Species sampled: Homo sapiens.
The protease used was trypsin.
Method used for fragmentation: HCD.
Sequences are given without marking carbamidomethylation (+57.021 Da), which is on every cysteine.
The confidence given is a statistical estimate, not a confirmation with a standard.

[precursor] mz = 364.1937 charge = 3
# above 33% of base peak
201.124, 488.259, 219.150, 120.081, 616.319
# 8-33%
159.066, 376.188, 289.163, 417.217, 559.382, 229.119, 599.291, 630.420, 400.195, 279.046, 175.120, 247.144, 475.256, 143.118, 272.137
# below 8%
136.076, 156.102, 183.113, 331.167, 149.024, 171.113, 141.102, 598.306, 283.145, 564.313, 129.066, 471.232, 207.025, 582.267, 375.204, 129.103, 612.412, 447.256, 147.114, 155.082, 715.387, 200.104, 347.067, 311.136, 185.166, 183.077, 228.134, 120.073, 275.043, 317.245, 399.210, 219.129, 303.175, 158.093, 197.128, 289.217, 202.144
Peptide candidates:
- DIFVQAQNR (prob. 99%)
PTMs: none
Monoisotopic mass: 1089.5567 Da
Error: +2.3 ppm
Share of listed intensity explained: 69%
Neutral mass: 1089.559 Da
Annotation: Imm-F (120.08), y1-NH3 (158.09), y1 (175.12), internal-QA (200.10), a2 (201.12), internal-FV-CO (219.15), internal-VQ (228.13), b2 (229.12), internal-FV (247.14), y2-NH3 (272.14), y2 (289.16), internal-FVQ (375.20), b3 (376.19), y3-H2O (399.21), y3-NH3 (400.20), y3 (417.22), y4-NH3 (471.23), b4 (475.26), y4 (488.26), y5-NH3 (599.29), y5 (616.32), y6 (715.39)